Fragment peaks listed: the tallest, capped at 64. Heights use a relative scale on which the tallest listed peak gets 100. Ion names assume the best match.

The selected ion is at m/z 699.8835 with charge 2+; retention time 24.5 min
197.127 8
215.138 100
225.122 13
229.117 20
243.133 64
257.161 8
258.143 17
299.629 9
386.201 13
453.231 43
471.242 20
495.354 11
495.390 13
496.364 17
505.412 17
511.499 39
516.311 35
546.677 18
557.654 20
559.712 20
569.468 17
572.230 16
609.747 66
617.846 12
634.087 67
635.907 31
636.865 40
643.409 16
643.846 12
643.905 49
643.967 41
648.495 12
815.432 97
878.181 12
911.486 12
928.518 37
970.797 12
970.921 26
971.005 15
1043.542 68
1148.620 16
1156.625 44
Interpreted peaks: a2 at 215.138, b2-18 at 225.122, int ID at 229.117, b2 at 243.133, y2-18 at 257.161, y2-17 at 258.143, y3-17 at 386.201, b4-18 at 453.231, b4 at 471.242, y4 at 516.311, y7 at 815.432, y8-17 at 911.486, y8 at 928.518, y9 at 1043.542, y10 at 1156.625
First choice: EIIDINGQLQQK
ID confidence: 90%
Mods: none
Matched intensity: 48%
Cleavages seen: 5 of 11
Species: Spironucleus salmonicida
Neutral mass: 1397.752 Da
Order not fixed by the main ion series: E1-I2, N6-Q8, L9-K12

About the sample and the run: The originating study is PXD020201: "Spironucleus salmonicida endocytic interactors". The sample comes from Spironucleus salmonicida. Recorded for this sample: extract: native anti-HA co-immunoprecipitation eluate. Digestion: trypsin. The spectra were recorded on Orbitrap Fusion Lumos.